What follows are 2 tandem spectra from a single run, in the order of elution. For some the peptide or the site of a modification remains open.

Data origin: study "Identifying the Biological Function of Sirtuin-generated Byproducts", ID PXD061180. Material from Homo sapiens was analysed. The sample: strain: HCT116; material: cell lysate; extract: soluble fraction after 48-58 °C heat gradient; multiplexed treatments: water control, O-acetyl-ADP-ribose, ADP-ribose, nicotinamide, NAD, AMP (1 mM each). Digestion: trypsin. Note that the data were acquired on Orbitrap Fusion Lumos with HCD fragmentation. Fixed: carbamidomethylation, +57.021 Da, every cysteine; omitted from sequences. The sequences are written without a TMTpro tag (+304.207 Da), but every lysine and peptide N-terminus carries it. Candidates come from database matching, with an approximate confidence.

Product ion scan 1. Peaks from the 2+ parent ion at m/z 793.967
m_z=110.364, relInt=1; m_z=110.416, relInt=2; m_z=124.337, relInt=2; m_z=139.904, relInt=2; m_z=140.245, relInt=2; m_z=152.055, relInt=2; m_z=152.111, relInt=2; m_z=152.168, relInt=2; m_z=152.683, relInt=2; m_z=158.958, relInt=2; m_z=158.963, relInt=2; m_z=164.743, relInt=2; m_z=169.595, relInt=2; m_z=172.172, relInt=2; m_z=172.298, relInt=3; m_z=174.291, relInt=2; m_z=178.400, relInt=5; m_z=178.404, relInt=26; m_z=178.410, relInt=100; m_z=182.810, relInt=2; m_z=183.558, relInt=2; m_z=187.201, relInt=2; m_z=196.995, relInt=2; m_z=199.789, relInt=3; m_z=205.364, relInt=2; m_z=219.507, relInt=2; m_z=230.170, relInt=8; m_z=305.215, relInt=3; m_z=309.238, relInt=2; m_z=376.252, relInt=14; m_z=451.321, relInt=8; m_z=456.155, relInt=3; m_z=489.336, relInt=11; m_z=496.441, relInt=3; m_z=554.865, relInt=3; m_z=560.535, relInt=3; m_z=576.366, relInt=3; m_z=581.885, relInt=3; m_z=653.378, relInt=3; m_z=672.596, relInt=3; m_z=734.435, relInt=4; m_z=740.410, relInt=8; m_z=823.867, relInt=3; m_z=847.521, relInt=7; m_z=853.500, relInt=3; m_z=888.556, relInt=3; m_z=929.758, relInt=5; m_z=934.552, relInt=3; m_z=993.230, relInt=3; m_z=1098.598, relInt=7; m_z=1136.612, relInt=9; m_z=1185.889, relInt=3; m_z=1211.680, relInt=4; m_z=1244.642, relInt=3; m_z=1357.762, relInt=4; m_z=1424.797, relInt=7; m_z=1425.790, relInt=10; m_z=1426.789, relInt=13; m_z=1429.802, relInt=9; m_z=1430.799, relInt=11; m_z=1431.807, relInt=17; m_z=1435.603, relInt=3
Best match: not identified

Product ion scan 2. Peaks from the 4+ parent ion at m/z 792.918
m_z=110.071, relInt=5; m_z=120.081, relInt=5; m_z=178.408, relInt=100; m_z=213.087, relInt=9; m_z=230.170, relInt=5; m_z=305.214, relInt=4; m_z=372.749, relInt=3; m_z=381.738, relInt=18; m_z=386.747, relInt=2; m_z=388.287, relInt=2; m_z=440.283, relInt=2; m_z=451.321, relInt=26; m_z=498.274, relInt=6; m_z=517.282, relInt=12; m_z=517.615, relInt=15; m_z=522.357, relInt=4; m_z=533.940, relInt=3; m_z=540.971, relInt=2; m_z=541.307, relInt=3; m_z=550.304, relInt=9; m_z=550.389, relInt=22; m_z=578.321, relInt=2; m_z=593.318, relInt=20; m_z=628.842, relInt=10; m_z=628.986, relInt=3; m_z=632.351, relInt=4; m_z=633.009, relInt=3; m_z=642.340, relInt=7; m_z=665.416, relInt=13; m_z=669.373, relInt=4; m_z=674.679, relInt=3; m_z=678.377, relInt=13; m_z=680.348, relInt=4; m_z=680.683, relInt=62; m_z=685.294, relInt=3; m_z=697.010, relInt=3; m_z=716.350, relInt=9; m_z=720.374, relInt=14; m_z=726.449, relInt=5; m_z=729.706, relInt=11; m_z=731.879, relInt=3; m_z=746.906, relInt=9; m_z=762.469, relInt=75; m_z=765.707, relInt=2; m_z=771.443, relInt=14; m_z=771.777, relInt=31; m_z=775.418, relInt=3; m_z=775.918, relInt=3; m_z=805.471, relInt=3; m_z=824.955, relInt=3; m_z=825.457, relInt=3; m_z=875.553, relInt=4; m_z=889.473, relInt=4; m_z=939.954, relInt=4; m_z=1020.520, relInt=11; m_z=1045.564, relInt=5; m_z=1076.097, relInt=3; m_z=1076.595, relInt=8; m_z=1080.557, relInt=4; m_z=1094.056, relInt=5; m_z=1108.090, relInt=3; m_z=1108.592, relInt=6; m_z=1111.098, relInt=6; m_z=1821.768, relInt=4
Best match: unknown